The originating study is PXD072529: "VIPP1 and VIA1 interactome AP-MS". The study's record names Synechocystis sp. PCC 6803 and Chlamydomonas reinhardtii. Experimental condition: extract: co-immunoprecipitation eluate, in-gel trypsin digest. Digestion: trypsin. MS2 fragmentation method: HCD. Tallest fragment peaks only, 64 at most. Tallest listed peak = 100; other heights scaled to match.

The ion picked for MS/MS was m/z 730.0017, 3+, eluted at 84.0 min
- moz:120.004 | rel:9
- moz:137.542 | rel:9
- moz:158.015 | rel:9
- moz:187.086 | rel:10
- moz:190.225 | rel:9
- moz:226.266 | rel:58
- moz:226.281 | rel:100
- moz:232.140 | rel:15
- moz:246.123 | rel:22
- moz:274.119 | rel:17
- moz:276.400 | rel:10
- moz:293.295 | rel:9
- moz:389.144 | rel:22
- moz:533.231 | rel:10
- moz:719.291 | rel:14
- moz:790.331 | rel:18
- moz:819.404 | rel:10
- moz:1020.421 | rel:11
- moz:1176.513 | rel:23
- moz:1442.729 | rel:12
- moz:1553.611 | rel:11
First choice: SWDYPLHLGVTEAGEGEDGR (confidence 0.90)
Modified residues: none | Elemental formula: C95H138N26O34 | Monoisotopic mass: 2186.9869 Da | Precursor mass error: -1.6 ppm | Precursor neutral mass: 2186.983 Da
Peak assignments:
- moz:120.004 | rel:9 | label:unassigned
- moz:137.542 | rel:9 | label:unassigned
- moz:158.015 | rel:9 | label:unassigned
- moz:187.086 | rel:10 | label:unassigned
- moz:190.225 | rel:9 | label:unassigned
- moz:226.266 | rel:58 | label:unassigned
- moz:226.281 | rel:100 | label:unassigned
- moz:232.140 | rel:15 | label:y2
- moz:246.123 | rel:22 | label:a2
- moz:274.119 | rel:17 | label:b2
- moz:276.400 | rel:10 | label:unassigned
- moz:293.295 | rel:9 | label:unassigned
- moz:389.144 | rel:22 | label:b3
- moz:533.231 | rel:10 | label:y5
- moz:719.291 | rel:14 | label:y7
- moz:790.331 | rel:18 | label:y8
- moz:819.404 | rel:10 | label:unassigned
- moz:1020.421 | rel:11 | label:y10
- moz:1176.513 | rel:23 | label:y12
- moz:1442.729 | rel:12 | label:unassigned
- moz:1553.611 | rel:11 | label:unassigned